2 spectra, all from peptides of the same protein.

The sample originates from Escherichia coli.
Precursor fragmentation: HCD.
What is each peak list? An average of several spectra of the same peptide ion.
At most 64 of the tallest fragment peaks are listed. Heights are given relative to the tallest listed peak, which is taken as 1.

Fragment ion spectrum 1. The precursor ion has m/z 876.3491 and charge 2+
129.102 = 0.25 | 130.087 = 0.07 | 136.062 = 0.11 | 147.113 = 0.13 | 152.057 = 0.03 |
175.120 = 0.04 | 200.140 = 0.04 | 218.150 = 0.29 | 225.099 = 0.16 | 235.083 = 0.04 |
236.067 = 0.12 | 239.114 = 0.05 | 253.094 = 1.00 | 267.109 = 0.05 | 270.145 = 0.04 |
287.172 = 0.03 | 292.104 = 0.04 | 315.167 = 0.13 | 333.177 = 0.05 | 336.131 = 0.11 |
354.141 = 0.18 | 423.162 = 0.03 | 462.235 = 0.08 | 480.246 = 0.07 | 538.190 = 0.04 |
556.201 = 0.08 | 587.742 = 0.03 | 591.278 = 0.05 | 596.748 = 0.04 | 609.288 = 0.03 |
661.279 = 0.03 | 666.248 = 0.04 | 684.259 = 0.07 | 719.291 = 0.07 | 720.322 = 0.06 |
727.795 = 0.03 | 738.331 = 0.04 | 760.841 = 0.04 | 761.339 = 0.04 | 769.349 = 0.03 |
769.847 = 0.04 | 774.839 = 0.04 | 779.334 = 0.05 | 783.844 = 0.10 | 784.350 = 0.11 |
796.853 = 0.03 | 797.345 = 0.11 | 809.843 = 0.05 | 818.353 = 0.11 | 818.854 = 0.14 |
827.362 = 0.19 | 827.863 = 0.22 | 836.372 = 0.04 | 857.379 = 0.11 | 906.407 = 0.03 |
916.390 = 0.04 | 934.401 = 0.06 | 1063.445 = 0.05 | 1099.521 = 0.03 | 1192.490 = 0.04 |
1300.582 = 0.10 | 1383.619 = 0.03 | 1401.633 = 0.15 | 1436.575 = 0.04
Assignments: [(147.113, "y(1)"), (218.150, "y(2)"), (333.177, "y(3)"), (480.246, "y(4)"), (609.288, "y(5)"), (738.331, "y(6)"), (253.094, "b(2)"), (354.141, "b(3)"), (556.201, "b(5)"), (684.259, "b(6)"), (797.345, "b(7)"), (129.102, "y(1)-18"), (130.087, "y(1)-17"), (200.140, "y(2)-18"), (315.167, "y(3)-18"), (462.235, "y(4)-18"), (591.278, "y(5)-18"), (720.322, "y(6)-18"), (235.083, "b(2)-18"), (336.131, "b(3)-18"), (423.162, "b(4)-18"), (538.190, "b(5)-18"), (666.248, "b(6)-18"), (779.334, "b(7)-18"), (225.099, "a(2)"), (769.349, "a(7)"), (827.362, "prec-98(2+)"), (239.114, "int HT"), (827.863, "prec-98(2+) 13C")]
Best candidate: DHTSDQLH(ph)EEFDAK [0.99]

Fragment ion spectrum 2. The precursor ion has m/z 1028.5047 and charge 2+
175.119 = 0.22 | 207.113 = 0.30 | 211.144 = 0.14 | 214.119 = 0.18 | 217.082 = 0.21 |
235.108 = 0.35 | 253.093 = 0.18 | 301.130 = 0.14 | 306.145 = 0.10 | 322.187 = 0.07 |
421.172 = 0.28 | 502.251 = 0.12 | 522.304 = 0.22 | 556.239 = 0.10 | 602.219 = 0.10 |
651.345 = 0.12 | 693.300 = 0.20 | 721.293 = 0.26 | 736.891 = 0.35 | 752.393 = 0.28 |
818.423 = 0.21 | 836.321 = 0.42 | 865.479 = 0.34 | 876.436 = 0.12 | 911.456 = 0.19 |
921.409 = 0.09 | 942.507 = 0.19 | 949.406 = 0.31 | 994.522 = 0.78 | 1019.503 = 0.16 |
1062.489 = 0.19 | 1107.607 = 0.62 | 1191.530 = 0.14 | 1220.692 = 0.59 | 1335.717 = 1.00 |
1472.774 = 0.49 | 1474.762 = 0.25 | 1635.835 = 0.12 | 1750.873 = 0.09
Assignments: [(175.119, "y(1)"), (322.187, "y(2)"), (522.304, "y(4)"), (651.345, "y(5)"), (752.393, "y(6)"), (865.479, "y(7)"), (994.522, "y(8)"), (1107.607, "y(9)"), (1220.692, "y(10)"), (1335.717, "y(11)"), (1472.774, "y(12)"), (736.891, "y(12)(2+)"), (1635.835, "y(13)"), (818.423, "y(13)(2+)"), (1750.873, "y(14)"), (911.456, "y(15)(2+)"), (235.108, "b(2)"), (306.145, "b(3)"), (421.172, "b(4)"), (721.293, "b(6)"), (836.321, "b(7)"), (949.406, "b(8)"), (1062.489, "b(9)"), (1191.530, "b(10)"), (207.113, "a(2)"), (693.300, "a(6)"), (921.409, "a(8)"), (1019.503, "prec-18(2+)"), (217.082, "int ES"), (253.093, "int HD"), (301.130, "int YH")]
Best candidate: AYADYHDLIELTESLFR [0.99]

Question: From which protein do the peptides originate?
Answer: Lysine--tRNA ligase, heat inducible (lysU, P0A8N5).

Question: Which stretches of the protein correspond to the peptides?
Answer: DHTSDQLHEEFDAK (43-56), AYADYHDLIELTESLFR (283-299).

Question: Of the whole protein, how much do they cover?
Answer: 31 of its 505 residues (6%).